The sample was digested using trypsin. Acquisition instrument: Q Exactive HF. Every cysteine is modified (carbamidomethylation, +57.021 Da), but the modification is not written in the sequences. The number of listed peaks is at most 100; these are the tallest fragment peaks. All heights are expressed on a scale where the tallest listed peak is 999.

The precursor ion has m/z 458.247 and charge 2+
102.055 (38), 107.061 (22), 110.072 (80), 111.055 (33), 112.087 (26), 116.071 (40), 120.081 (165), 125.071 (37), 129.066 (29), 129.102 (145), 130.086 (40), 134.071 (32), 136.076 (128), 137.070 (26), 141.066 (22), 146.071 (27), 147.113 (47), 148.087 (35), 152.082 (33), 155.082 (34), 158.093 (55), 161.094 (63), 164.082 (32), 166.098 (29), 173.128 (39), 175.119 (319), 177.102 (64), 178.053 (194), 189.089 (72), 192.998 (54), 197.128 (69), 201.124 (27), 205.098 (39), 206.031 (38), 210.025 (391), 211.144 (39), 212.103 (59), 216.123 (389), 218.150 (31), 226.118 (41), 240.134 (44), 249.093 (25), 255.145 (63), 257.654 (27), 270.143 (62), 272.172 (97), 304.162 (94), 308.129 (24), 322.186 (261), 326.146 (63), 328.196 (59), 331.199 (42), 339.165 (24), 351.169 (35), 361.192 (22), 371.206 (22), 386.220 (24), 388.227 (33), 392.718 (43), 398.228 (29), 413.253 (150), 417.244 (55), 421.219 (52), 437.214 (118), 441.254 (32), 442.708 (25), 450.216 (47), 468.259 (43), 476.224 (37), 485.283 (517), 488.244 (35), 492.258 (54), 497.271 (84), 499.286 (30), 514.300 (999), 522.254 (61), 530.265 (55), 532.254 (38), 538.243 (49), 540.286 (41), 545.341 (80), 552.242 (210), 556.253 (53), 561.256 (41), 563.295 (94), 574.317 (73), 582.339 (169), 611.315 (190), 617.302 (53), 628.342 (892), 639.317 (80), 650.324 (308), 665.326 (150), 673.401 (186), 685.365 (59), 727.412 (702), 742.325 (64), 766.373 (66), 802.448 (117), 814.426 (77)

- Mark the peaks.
  - 175.119: y1 +R
- 304.162: y2 +E
- 417.244: y3 +L
- 514.300: y4 +P
- 257.654: y4 2+
- 628.342: y5 +N
- 727.412: y6 +V
- 189.089: b2 +TS
- 158.093: y1-NH3
- 497.271: y4-NH3
- 611.315: y5-NH3
- 270.143: b3-H2O
- 161.094: a2
- 102.055: imm E
- 112.087: imm R-NH3

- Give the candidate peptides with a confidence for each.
  1. TSVNPLER, very high

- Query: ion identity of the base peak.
  The annotation at m/z 514.300 is y4, which stands for the last 4 residues (PLER), charge 1+.

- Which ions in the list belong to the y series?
  y1, y2, y3, y4, y5 and y6.